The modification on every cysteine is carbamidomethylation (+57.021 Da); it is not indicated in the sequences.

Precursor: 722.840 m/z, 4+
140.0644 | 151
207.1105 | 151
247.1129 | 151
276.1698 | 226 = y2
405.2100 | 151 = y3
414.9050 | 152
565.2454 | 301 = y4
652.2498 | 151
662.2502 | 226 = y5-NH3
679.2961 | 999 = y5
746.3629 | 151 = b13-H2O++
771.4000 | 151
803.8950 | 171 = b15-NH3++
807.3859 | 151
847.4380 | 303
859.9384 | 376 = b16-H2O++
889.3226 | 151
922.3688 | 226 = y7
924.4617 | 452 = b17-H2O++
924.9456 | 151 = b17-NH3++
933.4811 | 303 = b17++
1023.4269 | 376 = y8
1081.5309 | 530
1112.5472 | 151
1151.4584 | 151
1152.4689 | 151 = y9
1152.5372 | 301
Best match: EPIPVRPTAHYTM[Oxidation]GGIETDQNCETR (highly likely, 90%)
Chemical formula: C120H190N36O43S2
Monoisotopic mass: 2887.3229 Da
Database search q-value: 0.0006
From protein: Fumarate reductase flavoprotein subunit (frdA, P00363)
Position in protein: 347-371
Precursor neutral mass: 2887.331 Da

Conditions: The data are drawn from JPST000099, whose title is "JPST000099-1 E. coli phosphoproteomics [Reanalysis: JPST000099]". Taxon: Escherichia coli. Sample conditions: extract: phosphopeptide enrichment. For digestion, trypsin was used. Recorded on TripleTOF 5600.